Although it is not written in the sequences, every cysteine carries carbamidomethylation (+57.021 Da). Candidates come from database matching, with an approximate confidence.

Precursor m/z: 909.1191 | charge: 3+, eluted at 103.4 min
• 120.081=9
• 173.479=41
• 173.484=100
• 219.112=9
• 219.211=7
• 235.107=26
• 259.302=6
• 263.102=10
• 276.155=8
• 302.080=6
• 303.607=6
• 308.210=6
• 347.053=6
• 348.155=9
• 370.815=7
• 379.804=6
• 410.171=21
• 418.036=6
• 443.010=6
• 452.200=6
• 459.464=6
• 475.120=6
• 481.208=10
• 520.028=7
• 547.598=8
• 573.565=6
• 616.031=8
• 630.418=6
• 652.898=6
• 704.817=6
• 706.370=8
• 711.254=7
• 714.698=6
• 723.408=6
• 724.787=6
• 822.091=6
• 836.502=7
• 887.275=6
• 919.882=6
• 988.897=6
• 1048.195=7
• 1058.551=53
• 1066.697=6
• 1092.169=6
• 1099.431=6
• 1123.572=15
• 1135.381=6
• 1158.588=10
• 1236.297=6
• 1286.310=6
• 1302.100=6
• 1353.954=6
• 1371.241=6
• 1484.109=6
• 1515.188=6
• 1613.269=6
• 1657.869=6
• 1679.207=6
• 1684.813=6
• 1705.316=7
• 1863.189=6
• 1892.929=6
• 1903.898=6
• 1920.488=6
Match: DFFAEPSQASLTCVVSGPVTIKDEK
Certainty: toss-up, 60%
What each peak is: 120.081 = immonium F | 235.107 = a2 | 263.102 = b2 | 276.155 = y2 | 348.155 = internal-FAE | 410.171 = b3 | 481.208 = b4 | 1058.551 = y20^2+ | 1158.588 = y22^2+

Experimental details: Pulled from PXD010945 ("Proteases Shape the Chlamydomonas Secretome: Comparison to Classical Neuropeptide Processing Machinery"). Sample from Chlamydomonas reinhardtii. Conditions of this sample: material: soluble secretome of mating gametes; extract: SDS-PAGE gel slice, tryptic digest. Proteins were cut into peptides with trypsin. Peptides were fragmented with HCD and the spectra were recorded on Orbitrap Fusion.